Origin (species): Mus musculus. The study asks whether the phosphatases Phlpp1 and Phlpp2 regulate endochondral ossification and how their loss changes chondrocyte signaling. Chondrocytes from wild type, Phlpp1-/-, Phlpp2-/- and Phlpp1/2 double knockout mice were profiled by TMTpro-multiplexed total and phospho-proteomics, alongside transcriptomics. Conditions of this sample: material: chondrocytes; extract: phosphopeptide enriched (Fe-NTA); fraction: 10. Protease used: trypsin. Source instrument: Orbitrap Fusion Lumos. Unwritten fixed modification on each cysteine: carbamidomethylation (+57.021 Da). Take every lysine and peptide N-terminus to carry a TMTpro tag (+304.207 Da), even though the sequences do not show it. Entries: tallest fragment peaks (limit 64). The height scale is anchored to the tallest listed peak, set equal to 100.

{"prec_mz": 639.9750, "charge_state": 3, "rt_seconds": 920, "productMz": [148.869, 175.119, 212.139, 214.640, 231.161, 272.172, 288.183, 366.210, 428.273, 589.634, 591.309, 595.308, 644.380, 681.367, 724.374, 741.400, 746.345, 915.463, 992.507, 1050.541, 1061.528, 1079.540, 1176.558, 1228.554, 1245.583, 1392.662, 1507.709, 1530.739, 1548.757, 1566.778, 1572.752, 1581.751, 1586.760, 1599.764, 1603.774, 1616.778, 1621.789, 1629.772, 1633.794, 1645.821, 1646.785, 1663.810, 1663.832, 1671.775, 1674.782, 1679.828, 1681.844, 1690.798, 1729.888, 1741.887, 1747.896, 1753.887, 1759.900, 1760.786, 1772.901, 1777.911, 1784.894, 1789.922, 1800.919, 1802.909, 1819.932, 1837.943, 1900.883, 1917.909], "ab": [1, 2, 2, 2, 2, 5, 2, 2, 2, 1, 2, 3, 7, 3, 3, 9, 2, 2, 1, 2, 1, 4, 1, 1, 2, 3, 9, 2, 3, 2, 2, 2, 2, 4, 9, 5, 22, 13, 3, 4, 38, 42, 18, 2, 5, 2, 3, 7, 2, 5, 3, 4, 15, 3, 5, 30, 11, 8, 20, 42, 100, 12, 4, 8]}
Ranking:
  RNS(ph)SSSSSPSERPR [leaning]
  RNSS(ph)SSSSPSERPR [doubtful]
Protein: Echinoderm microtubule-associated protein-like 3 (Eml3, Q8VC03); Protein positions: 155-168; Organism: Mus musculus; Precursor neutral mass: 1916.903 Da
Peak identities, assuming the first: [(175.12, "y(1)"), (272.17, "y(2)"), (428.27, "y(3)"), (214.64, "y(3)(2+)"), (741.40, "y(6)"), (915.46, "y(8)"), (1176.56, "y(11)"), (231.16, "b(1)(2+)"), (288.18, "b(2)(2+)"), (724.37, "y(6)-NH3"), (1245.58, "y(12)-H3PO4"), (644.38, "b(3)-H3PO4"), (366.21, "b(4)-H3PO4(2+)"), (992.51, "b(7)-H3PO4"), (1079.54, "b(8)-H3PO4"), (1392.66, "b(11)-H3PO4"), (1548.76, "b(12)-H3PO4"), (1645.82, "b(13)-H3PO4"), (1917.91, "precursor")]